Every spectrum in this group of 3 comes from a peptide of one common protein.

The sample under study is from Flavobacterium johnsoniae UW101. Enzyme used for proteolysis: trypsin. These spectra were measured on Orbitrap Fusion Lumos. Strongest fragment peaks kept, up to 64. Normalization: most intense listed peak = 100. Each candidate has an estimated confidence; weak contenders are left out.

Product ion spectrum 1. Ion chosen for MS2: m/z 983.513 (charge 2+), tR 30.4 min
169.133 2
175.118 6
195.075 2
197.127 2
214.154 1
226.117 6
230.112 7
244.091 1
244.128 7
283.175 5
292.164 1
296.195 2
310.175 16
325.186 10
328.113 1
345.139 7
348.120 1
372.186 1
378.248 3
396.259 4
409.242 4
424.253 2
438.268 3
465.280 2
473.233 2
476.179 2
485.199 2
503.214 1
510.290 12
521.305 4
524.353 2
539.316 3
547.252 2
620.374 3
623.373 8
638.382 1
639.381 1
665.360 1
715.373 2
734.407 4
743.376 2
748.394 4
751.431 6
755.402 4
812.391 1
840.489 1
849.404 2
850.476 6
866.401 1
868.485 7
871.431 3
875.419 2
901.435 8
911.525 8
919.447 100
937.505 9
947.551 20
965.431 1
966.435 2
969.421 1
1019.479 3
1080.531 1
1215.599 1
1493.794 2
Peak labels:
ion	m/z
y2	310.175
y3	409.242
y4	510.290
y5	623.373
y6	751.431
y8	947.551
y13	1493.794
b2	230.112
b3	345.139
b4	473.233
b7	755.402
b8	868.485
b9	1019.479
b11	1215.599
y2-H2O	292.164
y6-NH3	734.407
y9-H2O	1080.531
b3-NH3	328.113
b8-H2O	850.476
a8	840.489
int. KPG	283.175
int. PVQ	325.186
int. C(triox)PV	348.120
int. QDK	372.186
int. PGKI	396.259
int. PVQI	438.268
int. C(triox)PVQ	476.179
int. PVQIT	539.316
int. PGKIC(triox)	547.252
int. PVQITV	638.382
Putative peptide: TQDKPGKIC(triox)PVQITVYK (0.90)

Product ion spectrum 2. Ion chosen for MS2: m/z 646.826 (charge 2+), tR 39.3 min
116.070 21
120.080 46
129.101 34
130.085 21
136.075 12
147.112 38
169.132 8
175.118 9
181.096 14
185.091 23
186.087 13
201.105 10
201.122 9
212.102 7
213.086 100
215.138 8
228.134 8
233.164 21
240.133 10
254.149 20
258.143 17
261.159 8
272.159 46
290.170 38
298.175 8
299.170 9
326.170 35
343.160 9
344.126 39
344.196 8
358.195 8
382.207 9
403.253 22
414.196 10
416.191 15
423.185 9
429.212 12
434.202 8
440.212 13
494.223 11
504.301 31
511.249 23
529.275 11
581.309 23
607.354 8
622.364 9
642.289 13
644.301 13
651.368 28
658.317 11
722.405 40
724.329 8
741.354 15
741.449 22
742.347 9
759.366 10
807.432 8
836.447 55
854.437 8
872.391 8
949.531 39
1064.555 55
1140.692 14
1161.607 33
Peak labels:
ion	m/z
y1	147.112
y2	290.170
y3	403.253
y4	504.301
y5	651.368
y6	722.405
y7	836.447
y8	949.531
y9	1064.555
y10	1161.607
y10²⁺	581.309
b3	344.126
b6	642.289
y1-H2O	129.101
y1-NH3	130.085
y2-H2O	272.159
b8-H2O	872.391
a2	201.105
int. PD-CO	185.091
int. NA	186.087
int. PD	213.086
int. TI	215.138
int. LN	228.134
int. LNA	299.170
int. PDL	326.170
int. DLN	343.160
int. TIE(me)	358.195
int. DLNA	414.196
int. NAFT	434.202
int. PDLN	440.212
int. PDLNA	511.249
int. PDLNAF	658.317
imm. F	120.080
Putative peptide: MPDLNAFTIE(me)K (0.90)

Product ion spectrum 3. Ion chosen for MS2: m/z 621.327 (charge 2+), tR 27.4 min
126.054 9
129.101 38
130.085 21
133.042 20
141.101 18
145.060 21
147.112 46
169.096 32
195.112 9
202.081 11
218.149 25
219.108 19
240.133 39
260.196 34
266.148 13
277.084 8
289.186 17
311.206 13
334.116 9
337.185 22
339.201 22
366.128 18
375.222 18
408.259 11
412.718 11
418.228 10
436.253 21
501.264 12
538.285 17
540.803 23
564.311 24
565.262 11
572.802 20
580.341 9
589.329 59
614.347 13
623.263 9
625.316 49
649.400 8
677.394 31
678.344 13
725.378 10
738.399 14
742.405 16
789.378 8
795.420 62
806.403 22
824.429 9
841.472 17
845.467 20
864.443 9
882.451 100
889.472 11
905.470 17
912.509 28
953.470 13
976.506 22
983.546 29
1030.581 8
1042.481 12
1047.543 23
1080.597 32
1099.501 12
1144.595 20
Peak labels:
ion	m/z
y1	147.112
y2	218.149
y3	289.186
y4	418.228
y5	565.262
y6	678.344
y7	806.403
y8	905.470
y9	976.506
y10	1047.543
y11	1144.595
y11²⁺	572.802
b2	195.112
b3	266.148
b4	337.185
b5	436.253
b6	564.311
b7	677.394
b8	824.429
b9	953.470
y1-H2O	129.101
y1-NH3	130.085
y5-CH4SO	501.264
y6-CH4SO	614.347
y7-CH4SO	742.405
y7-NH3	789.378
y8-CH4SO	841.472
y9-CH4SO	912.509
y10-CH4SO	983.546
y11-CH4SO	1080.597
y11-CH4SO²⁺	540.803
b9-CH4SO	889.472
a5	408.259
a7	649.400
prec-CH4SO²⁺	589.329
int. PAA	240.133
int. PAAV	339.201
int. PAAVQL	580.341
Putative peptide: PPAAVQLM(ox)EAAK (0.99)

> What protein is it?
Large ribosomal subunit protein uL11 (rplK, A5FIK2).

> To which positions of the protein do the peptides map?
TQDKPGKICPVQITVYK (46-62), PPAAVQLMEAAK (73-84), MPDLNAFTIEK (113-123).

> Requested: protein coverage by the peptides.
Coverage: 40 of 145 residues, 28%.